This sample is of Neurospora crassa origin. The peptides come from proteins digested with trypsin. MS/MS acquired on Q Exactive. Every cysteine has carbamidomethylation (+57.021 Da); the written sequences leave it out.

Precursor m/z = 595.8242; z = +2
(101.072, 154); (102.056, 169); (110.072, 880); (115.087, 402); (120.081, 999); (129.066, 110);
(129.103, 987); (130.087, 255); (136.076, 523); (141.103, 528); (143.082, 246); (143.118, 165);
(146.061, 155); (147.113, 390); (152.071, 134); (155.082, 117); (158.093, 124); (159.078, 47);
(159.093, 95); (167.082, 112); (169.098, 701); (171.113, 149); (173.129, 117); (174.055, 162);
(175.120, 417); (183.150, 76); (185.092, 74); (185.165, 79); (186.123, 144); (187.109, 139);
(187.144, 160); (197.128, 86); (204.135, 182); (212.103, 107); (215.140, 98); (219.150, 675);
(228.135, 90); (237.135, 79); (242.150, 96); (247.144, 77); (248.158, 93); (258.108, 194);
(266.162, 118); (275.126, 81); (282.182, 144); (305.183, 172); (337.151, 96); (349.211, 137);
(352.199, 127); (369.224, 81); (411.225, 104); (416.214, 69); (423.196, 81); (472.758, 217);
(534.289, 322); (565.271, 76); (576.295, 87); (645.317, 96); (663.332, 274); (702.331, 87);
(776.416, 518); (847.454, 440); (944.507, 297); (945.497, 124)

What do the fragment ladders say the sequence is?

Charge 2+ and m/z 595.8242 put the neutral mass of the precursor at 1189.634 Da.

y ladder, starting at 19.018 for water plus a proton, read from the C-terminus:
y1 147.113: +128.095 = K
y2 248.158: +101.045 = T
y3 349.211: +101.053 = T
y5 534.289: +185.078 = perhaps A + N, or G + Q (order unknown)
y6 663.332: +129.043 = E
y7 776.416: +113.084 = L/I
y8 847.454: +71.038 = A
y9 944.507: +97.053 = P
Beyond the last y ion, up to the whole peptide (MH+): 246.13 = perhaps F + V (order unknown)

Putting the steps together: <246.13>PALE<185.078>TTK. This is not a full sequence. Leu and Ile weigh the same, so both are written L.

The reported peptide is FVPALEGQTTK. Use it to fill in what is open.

FV weighs 246.137, for the gap of 246.13.
GQ weighs 185.080, for the gap of 185.078.
Calculated mass 1189.634 Da; observed 1189.634 Da.

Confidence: 99%
Ions assigned: 101.072 immonium Q; 102.056 immonium E; 120.081 immonium F; 129.103 y1-H2O; 130.087 y1-NH3; 147.113 y1; 219.150 a2; 247.144 b2; 248.158 y2; 282.182 int. PAL; 349.211 y3; 411.225 int. PALE; 472.758 y9(2+); 534.289 y5; 645.317 y6-H2O; 663.332 y6; 776.416 y7; 847.454 y8; 944.507 y9